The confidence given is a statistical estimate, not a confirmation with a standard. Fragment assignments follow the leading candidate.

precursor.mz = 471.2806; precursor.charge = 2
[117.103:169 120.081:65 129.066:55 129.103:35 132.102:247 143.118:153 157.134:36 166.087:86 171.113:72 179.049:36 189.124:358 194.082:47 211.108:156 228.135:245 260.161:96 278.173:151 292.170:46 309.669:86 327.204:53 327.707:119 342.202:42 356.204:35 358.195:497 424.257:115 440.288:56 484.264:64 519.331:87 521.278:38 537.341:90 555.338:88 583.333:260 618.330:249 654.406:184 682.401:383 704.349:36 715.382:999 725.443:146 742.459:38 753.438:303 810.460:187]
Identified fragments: y1 +L 132.102, y2 +G 189.124, y3 +A 260.161, y7 742.459, b3 +AQR 356.204, b4 +Q 484.264, b5 +V 583.333, b5++ 292.170, b6 +V 682.401, b7 +A 753.438, b8 +G 810.460, y2-H2O 171.113, a5 555.338, a6 654.406, a7 725.443, int. VAG 228.135, int. QVV 327.204
Putative peptide: AQRQVVAGL
Estimated confidence: very high, 99%
Competing matches: -
PTMs: none; Chemical formula: C40H72N14O12; Intensity explained: 45%; Protein match: Kininogen-1 (KNG1, P01042); Residues: 185-193; Measured neutral mass: 940.547 Da

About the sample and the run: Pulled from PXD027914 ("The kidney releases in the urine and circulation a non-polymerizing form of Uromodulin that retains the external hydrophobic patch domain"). The sample comes from Homo sapiens. The sample: method: Orbitrap Fusion Lumos, chymotrypsin digest, EThcD. The proteins underwent chymotrypsin digestion. The method of fragmentation was HCD.